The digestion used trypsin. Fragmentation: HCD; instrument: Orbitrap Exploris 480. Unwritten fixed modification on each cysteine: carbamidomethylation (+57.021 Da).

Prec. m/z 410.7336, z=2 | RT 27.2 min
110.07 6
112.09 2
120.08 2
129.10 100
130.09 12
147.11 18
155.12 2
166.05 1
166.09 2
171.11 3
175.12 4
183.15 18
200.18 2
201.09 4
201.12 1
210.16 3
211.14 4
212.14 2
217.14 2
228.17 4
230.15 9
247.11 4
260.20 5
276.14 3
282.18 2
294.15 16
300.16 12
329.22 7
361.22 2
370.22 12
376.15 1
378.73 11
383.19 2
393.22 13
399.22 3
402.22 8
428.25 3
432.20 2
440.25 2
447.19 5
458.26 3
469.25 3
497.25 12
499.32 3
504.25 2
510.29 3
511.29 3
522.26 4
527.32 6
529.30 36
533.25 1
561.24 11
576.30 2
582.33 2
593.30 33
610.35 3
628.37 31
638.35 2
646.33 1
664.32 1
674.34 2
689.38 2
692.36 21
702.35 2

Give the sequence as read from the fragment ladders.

Since the precursor at m/z 410.7336 has charge 2+, its neutral mass is 819.453 Da.

In the y series, reading runs from the C-terminus and begins at water plus a proton (19.018):
y1 147.11: +128.09 = K
y2 294.15: +147.04 = M(+15.99)
y3 393.22: +99.07 = V
y4 522.26: +129.04 = E
y5 593.30: +71.04 = A
y6 692.36: +99.06 = V
Interval from the last y ion to the full peptide (MH+): 128.10 = K

We read the b series from the N-terminus, starting from a proton (1.007):
b2 228.17: +227.16 = perhaps K + V (order unknown)
b4 428.25: +200.08 = perhaps A + E (order unknown)
b5 527.32: +99.07 = V
Remaining mass between the last b ion and MH+ - H2O: 275.13 = perhaps F + Q, or K + M(+15.99) (order unknown)

The assignment is KVAEVM(+15.99)K, and calculation gives its mass as 819.452 Da.

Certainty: 0.99
Peak labels: 129.10 y(1)-H2O, 529.30 y(5)-CH4SO, 593.30 y(5), 628.37 y(6)-CH4SO, 692.36 y(6), 147.11 y(1), 294.15 y(2), 393.22 y(3), 130.09 y(1)-NH3, 300.16 VAE internal, 230.15 y(2)-CH4SO, 402.22 parent-NH3 2+, 329.22 y(3)-CH4SO, 527.32 b(5), 447.19 AEVM(+15.99) internal, 522.26 y(4), 211.14 b(2)-NH3, 228.17 b(2), 458.26 y(4)-CH4SO, 499.32 a(5), 210.16 b(2)-H2O, 399.22 VAEV internal, 510.29 b(5)-NH3, 276.14 y(2)-H2O, 428.25 b(4), 200.18 a(2), 504.25 y(4)-H2O, 282.18 b(3)-NH3, 376.15 EVM(+15.99) internal